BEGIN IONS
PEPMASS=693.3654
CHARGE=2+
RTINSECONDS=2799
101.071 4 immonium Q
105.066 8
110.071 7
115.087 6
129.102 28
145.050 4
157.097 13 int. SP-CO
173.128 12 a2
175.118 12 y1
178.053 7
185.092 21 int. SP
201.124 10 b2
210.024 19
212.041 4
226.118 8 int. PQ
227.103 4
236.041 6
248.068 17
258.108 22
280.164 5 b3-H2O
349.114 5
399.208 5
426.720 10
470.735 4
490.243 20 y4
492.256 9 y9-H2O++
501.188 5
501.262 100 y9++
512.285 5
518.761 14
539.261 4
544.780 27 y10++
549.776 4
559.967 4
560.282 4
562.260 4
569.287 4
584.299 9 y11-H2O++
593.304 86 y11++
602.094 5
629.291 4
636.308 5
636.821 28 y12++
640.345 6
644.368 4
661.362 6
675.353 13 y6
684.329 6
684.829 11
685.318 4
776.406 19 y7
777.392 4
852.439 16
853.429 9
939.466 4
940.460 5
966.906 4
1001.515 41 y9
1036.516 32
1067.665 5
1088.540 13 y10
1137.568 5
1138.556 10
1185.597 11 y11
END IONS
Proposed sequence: LSPSPQTGKPSMR [99%]
Modified residues: none; Calculated mass: 1384.7133 Da; Precursor mass error: +2.1 ppm; Matched intensity: 57%; Cleavages seen: 8 of 12; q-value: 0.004; Species: Homo sapiens; Neutral mass: 1384.716 Da; Specificity: one end was not made by the enzyme

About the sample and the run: The study covers Homo sapiens and Mus musculus. Proteins were cut into peptides with trypsin. The experiment used Q Exactive as its mass spectrometer.